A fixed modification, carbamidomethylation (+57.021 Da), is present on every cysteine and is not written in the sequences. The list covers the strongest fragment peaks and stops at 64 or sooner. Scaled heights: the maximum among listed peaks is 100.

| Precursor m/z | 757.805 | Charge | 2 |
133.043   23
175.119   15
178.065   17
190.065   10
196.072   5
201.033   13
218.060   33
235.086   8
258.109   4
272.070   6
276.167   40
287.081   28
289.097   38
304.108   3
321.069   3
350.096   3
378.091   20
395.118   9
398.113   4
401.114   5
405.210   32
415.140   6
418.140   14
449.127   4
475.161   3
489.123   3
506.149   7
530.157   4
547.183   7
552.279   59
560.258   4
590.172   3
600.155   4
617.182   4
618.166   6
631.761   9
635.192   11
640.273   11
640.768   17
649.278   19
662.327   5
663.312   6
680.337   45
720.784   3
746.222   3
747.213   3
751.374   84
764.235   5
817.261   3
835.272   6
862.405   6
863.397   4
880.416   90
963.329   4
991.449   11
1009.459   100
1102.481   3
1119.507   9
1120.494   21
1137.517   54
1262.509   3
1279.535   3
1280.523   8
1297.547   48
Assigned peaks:
- y1 +R, 175.119
- y2 +T, 276.167
- y3 +E, 405.210
- y4 +F, 552.279
- y5 +Q, 680.337
- y6 +A, 751.374
- y7 +E, 880.416
- y8 +E, 1009.459
- y9 +Q, 1137.517
- y10 +C, 1297.547
- y10^2, 649.278
- b2 +GC, 218.060
- b3 +C, 378.091
- b4 +Q, 506.149
- b5 +E, 635.192
- b6 +E, 764.235
- b7 +A, 835.272
- b8 +Q, 963.329
- y5-H2O, 662.327
- y5-NH3, 663.312
- y7-H2O, 862.405
- y7-NH3, 863.397
- y8-H2O, 991.449
- y9-H2O, 1119.507
- y9-NH3, 1120.494
- y9-H2O^2, 560.258
- y10-H2O, 1279.535
- y10-NH3, 1280.523
- y10-H2O^2, 640.273
- y10-NH3^2, 640.768
- y11-NH3^2, 720.784
- b4-NH3, 489.123
- b5-H2O, 617.182
- b5-NH3, 618.166
- b6-H2O, 746.222
- b6-NH3, 747.213
- b7-H2O, 817.261
- a2, 190.065
- a3, 350.096
- internal QE, 258.109
- internal CQ, 289.097
- internal CC, 321.069
- internal CQE, 418.140
- internal CCQ, 449.127
- internal CQEE, 547.183
- immonium C(cam), 133.043
Sequence: GCCQEEAQFETR
P(correct): 0.99
PTMs: only the fixed ones; Molecular formula: C59H91N19O24S2; Theoretical neutral mass: 1513.5926 Da; Backbone bonds with an ion: 10 of 11; Order not fixed by the main ion series: G1-C2

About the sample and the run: Origin (species): Cricetulus griseus. Experimental condition: strain: CHO-K1GS (non-antibody producing); material: cell pellet; medium: CD FortiCHO with 4 mM L-glutamine; treatment: cycloheximide before harvest; dose: 100 µg/ml for 5 min; time: 96 h (exponential phase). The digesting enzyme was trypsin. Fragment spectra were generated by HCD and measured on Orbitrap Eclipse.